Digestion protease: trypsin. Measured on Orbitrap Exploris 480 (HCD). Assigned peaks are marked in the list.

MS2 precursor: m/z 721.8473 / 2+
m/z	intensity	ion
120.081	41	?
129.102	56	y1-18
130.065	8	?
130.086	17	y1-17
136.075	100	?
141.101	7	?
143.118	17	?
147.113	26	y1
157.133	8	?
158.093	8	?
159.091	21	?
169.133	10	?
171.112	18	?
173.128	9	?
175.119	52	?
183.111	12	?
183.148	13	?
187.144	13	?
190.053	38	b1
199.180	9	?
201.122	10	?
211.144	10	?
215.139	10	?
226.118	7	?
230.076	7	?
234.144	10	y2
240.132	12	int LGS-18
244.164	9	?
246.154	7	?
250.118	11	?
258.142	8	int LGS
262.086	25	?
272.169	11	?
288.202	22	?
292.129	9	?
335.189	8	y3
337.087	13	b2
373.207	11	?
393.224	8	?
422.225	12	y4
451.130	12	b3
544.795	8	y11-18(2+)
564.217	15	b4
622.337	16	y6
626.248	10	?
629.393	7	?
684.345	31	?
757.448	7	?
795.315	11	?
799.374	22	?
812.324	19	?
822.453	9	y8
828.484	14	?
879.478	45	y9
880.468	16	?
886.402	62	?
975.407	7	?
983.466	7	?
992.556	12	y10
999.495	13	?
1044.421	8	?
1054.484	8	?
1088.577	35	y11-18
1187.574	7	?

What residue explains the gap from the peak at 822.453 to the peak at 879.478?
Gap: 57.025 | Match: glycine (G) | Residue mass: 57.021

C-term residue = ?
Lysine [K].

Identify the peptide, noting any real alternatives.
(ac)-M(ox)M(ox)NLGSLSLSTSK
Assignment confidence: 99%

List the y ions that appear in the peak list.
y1, y2, y3, y4, y6, y8, y9 and y10.

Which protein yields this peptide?
4-alpha-glucanotransferase DPE2 (DPE2, Q8RXD9), residues 1 to 13 (not unique: other genes encoding it, 3).